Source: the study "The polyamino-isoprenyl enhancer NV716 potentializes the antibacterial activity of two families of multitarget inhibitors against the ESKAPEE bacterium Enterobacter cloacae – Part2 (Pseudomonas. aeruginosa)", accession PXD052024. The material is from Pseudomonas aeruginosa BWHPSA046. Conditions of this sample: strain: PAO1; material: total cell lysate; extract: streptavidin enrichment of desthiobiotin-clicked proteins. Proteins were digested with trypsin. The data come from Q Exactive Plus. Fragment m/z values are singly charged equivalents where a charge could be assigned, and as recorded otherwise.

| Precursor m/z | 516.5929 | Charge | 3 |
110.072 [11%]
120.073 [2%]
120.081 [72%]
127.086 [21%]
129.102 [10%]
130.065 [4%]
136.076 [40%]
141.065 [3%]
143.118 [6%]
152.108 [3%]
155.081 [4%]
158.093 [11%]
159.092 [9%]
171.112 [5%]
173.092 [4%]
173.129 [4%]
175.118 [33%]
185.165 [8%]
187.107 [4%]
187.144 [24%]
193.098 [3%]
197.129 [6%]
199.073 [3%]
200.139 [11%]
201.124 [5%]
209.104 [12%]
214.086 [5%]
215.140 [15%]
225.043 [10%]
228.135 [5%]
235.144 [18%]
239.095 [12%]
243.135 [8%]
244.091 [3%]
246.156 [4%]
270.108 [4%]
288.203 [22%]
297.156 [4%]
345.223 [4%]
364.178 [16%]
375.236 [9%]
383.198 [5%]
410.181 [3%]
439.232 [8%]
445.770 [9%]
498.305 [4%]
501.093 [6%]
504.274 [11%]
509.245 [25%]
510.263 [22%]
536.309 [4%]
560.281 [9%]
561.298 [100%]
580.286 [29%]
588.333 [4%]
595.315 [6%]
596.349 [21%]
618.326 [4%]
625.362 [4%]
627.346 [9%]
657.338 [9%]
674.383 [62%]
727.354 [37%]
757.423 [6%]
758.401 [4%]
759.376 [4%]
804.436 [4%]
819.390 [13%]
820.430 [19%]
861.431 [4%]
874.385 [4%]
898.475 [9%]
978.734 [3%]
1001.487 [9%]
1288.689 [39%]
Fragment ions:
* 110.072 = immonium H
* 120.081 = immonium F
* 143.118 = int VA-CO
* 158.093 = y1-NH3
* 171.112 = int VA
* 173.129 = int SL-CO
* 175.118 = y1
* 201.124 = int SL
* 209.104 = b2
* 288.203 = y2
* 364.178 = b7(2+)
* 375.236 = y3
* 410.181 = b4
* 504.274 = y4
* 509.245 = b5
* 561.298 = y5
* 580.286 = b6
* 674.383 = y6
* 727.354 = b7
* 757.423 = y7-CH4SO
* 874.385 = b8
Best candidate: AHSNVAFM[+15.9949]LGESLR
Match probability: 99%
Not ruled out: nothing close
Calculated mass: 1546.7562 Da | Share of listed intensity explained: 50% | Backbone bonds with an ion: 11 of 13 | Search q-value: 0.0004 | Stretches of unproven order: A1-H2, S3-N4